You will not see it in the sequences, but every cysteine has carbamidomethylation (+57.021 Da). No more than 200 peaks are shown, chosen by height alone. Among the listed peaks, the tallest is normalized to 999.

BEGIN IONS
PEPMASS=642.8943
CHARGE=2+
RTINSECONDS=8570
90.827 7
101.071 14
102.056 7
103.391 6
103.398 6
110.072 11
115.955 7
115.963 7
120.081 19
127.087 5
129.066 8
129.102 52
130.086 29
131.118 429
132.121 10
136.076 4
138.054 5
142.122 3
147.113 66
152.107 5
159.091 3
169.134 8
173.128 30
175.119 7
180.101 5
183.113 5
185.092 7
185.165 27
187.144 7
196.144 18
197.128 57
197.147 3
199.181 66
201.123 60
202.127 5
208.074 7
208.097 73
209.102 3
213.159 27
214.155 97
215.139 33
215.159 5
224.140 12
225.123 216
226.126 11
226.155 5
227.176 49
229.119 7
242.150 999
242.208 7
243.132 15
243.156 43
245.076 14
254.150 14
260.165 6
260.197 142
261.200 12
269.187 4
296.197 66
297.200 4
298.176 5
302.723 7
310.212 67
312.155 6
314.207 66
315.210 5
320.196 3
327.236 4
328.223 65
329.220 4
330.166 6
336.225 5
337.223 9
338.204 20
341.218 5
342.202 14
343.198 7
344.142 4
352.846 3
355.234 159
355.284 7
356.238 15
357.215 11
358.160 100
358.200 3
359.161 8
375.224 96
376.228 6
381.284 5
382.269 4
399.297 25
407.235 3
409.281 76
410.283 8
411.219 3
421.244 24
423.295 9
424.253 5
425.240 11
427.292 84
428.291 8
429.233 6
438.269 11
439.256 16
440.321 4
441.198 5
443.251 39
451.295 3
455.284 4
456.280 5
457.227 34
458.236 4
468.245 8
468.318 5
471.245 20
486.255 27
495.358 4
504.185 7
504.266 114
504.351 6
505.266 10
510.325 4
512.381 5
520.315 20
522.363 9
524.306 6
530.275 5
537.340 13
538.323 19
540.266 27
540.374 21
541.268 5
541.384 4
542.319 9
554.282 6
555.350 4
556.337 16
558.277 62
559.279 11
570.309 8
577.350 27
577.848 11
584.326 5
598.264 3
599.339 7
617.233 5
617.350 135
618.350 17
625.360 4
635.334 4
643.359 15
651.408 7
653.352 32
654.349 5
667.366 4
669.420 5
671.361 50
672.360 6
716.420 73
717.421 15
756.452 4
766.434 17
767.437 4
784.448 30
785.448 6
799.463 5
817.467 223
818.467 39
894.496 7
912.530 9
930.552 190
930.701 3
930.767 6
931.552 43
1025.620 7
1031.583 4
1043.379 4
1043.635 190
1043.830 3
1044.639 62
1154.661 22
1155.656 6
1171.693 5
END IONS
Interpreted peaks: 147.113 = y(1) +K; 260.197 = y(2) +L; 375.224 = y(3) +D; 504.266 = y(4) +E; 617.350 = y(5) +I; 716.420 = y(6) +V; 817.467 = y(7) +T; 930.552 = y(8) +I; 1043.635 = y(9) +I; 1171.693 = y(10) +Q; 242.150 = b(2) +LQ; 355.234 = b(3) +I; 468.318 = b(4) +I; 129.102 = y(1)-H2O; 130.086 = y(1)-NH3; 357.215 = y(3)-H2O; 358.200 = y(3)-NH3; 486.255 = y(4)-H2O; 599.339 = y(5)-H2O; 799.463 = y(7)-H2O; 1025.620 = y(9)-H2O; 1154.661 = y(10)-NH3; 577.350 = y(10)-H2O++; 224.140 = b(2)-H2O; 225.123 = b(2)-NH3; 337.223 = b(3)-H2O; 338.204 = b(3)-NH3; 451.295 = b(4)-NH3; 651.408 = b(6)-NH3; 214.155 = a(2); 327.236 = a(3); 440.321 = a(4); 173.128 = int(TV-CO); 183.113 = int(TV-H2O); 185.165 = int(VI-CO); 187.144 = int(IT-CO); 197.128 = int(IT-H2O); 199.181 = int(II-CO); 201.123 = int(TV); 213.159 = int(VI); 215.139 = int(IT); 227.176 = int(II); 229.119 = int(DL); 243.132 = int(IE); 245.076 = int(ED); 296.197 = int(ITV-H2O); 310.212 = int(IIT-H2O); 314.207 = int(ITV); 328.223 = int(IIT); 342.202 = int(VIE); 358.160 = int(IED); 427.292 = int(IITV); 443.251 = int(TVIE); 456.280 = int(QIIT); 457.227 = int(VIED); 471.245 = int(IEDL); 101.071 = imm. Q; 102.056 = imm. E; 202.127 = int(TV) 13C; 215.159 = a(2) 13C; 226.126 = b(2)-NH3 13C; 261.200 = y(2) 13C; 297.200 = int(ITV-H2O) 13C; 315.210 = int(ITV) 13C; 356.238 = b(3) 13C; 359.161 = int(IED) 13C; 376.228 = y(3) 13C; 428.291 = int(IITV) 13C; 505.266 = y(4) 13C; 577.848 = y(10)-H2O++ 13C; 618.350 = y(5) 13C; 717.421 = y(6) 13C; 818.467 = y(7) 13C; 931.552 = y(8) 13C; 1044.639 = y(9) 13C; 1155.656 = y(10)-NH3 13C
Proposed sequence: LQIITVIEDLK, almost certain, 99%
Modifications: none | Elemental formula: C59H105N13O18 | Monoisotopic mass: 1283.7701 Da | Error: +3.1 ppm | Intensity explained: 73% | Cleavages seen: 10 of 10 | Stretches of unproven order: none

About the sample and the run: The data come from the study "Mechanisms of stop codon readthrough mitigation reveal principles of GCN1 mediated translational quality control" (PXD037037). The study's record names Caenorhabditis elegans and Homo sapiens. Enzymatic digestion was performed using trypsin. The measurements used Q Exactive HF as the mass spectrometer and HCD for fragmentation.